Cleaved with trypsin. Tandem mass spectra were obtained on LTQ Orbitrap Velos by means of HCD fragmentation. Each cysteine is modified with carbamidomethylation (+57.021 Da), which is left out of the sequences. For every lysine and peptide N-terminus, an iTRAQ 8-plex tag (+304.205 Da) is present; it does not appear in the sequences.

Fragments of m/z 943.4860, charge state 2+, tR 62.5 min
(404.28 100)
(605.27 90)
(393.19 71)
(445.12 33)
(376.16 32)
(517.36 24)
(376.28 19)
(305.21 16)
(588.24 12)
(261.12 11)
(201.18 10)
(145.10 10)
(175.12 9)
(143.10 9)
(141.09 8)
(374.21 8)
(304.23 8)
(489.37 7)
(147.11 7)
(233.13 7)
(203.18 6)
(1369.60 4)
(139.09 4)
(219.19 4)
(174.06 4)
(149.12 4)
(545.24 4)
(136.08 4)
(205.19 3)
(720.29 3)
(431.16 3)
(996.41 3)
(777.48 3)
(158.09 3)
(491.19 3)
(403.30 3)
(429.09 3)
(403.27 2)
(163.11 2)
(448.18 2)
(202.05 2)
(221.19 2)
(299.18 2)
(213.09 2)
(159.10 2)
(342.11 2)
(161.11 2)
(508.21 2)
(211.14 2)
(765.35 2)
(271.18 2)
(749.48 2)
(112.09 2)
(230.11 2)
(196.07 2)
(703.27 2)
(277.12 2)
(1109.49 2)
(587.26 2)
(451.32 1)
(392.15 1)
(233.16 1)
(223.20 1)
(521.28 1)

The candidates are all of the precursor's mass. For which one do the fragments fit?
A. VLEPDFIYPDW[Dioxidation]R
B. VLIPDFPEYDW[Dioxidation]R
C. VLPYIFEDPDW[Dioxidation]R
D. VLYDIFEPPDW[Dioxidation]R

C
A count of matched b and y ions gives 7 for A, 6 for B, 11 for C and 7 for D.

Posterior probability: 90%
Matched peaks: 112.09 -> imm R-NH3; 136.08 -> imm Y; 158.09 -> y1-NH3; 175.12 -> y1; 211.14 -> int LP; 213.09 -> int DP; 233.13 -> int PY-CO; 261.12 -> int PY; 277.12 -> int FE; 305.21 -> cleaved tag; 374.21 -> int LPY; 376.16 -> y2-NH3; 376.28 -> a1; 392.15 -> int FED; 393.19 -> y2; 404.28 -> b1; 431.16 -> int PDW[Dioxidation]; 489.37 -> a2; 491.19 -> y3-NH3; 508.21 -> y3; 517.36 -> b2; 521.28 -> int PYIF; 587.26 -> y4-H2O; 588.24 -> y4-NH3; 605.27 -> y4; 703.27 -> y5-NH3; 720.29 -> y5; 749.48 -> a4; 765.35 -> int PYIFED; 777.48 -> b4; 996.41 -> y7; 1109.49 -> y8; 1369.60 -> y10